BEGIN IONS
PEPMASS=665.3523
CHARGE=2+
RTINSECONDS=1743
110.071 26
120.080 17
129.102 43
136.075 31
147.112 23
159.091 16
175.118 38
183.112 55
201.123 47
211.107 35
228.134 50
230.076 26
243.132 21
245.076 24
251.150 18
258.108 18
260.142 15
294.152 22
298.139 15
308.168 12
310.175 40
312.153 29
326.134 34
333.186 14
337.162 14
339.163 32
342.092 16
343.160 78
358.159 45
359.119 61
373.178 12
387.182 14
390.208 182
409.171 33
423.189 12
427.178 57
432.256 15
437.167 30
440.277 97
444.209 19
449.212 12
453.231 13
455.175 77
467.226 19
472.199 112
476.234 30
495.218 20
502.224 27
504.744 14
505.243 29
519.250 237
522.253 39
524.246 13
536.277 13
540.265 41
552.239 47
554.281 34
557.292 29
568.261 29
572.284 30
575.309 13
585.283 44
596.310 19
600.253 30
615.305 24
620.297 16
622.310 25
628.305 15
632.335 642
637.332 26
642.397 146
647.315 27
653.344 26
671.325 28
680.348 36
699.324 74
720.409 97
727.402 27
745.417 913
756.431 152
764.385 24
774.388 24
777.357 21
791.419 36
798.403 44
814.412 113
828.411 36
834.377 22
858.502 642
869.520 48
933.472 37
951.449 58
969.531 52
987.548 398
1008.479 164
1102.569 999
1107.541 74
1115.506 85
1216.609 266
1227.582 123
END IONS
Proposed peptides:
* LNDELLLEGSAR (very strong, 99%)
Molecular formula: C56H96N16O21
Observed mass: 1328.690 Da
Order not fixed by the main ion series: S10-A11
Marked peaks: 1102.569 -> y10; 745.417 -> y7; 632.335 -> y6; 858.502 -> y8; 987.548 -> y9; 1216.609 -> y11; 519.250 -> y5; 390.208 -> y4; 472.199 -> b4; 343.160 -> b3; 455.175 -> b4-NH3; 359.119 -> NDE internal; 969.531 -> y9-H2O; 228.134 -> b2; 358.159 -> DEL internal; 585.283 -> b5; 175.118 -> y1; 211.107 -> b2-NH3; 326.134 -> b3-NH3; 568.261 -> b5-NH3; 557.292 -> a5; 727.402 -> y7-H2O; 502.224 -> y5-NH3; 230.076 -> ND internal; 615.305 -> y6-NH3; 245.076 -> DE internal; 243.132 -> EL internal; 444.209 -> a4; 333.186 -> y3; 373.178 -> y4-NH3

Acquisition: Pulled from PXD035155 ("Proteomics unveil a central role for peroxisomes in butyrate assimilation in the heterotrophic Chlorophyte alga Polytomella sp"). Species of origin: Polytomella sp. SAG 198.80. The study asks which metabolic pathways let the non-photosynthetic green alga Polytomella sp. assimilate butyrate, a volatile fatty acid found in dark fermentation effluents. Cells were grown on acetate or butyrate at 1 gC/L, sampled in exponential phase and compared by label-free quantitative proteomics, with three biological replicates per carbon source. Sample conditions: strain: SAG 198.80; material: cells; medium: HBP medium with butyrate (1 gC/L); time: exponential growth phase. The peptides come from proteins digested with trypsin. Instrument of acquisition: Q Exactive HF.